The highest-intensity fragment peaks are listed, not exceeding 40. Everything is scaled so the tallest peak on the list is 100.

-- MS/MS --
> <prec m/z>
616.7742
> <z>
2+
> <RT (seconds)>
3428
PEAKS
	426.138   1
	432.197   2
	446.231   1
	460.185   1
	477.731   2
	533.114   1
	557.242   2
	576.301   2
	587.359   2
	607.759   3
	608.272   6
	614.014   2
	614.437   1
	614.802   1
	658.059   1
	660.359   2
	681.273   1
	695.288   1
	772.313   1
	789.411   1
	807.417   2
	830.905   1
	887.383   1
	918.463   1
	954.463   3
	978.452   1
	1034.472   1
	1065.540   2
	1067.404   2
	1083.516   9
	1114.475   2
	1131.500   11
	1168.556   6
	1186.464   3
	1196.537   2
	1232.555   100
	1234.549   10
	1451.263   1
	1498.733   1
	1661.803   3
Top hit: TPFKWFM[+15.9949]EM (99%)
Calculated monoisotopic mass: 1231.5406 Da
Cleavages seen: 7 of 8
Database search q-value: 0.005
Observed mass: 1231.534 Da
Order not shown by the fragments: K4-W5
Explained peaks: y3 = 426.14 | b7 2+ = 477.73 | y8-H2O 2+ = 557.24 | prec-H2O 2+ = 607.76 | prec-NH3 2+ = 608.27 | b5 = 660.36 | y5-CH4SO = 695.29 | b6-H2O = 789.41 | b6 = 807.42 | y6 = 887.38 | b7 = 954.46 | y7 = 1034.47 | b8 = 1083.52 | y8-NH3 = 1114.48 | y8 = 1131.50 | prec = 1232.56

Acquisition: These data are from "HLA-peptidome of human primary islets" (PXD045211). The material is from Homo sapiens. Experimental condition: material: pancreatic islets; clinical group: non-diabetic donor; treatment: none (untreated); extract: HLA class I-bound peptides (W6/32 immunoprecipitation). Take into account that no protease digestion was applied to these peptides. The mass spectrometer used for acquisition was timsTOF SCP.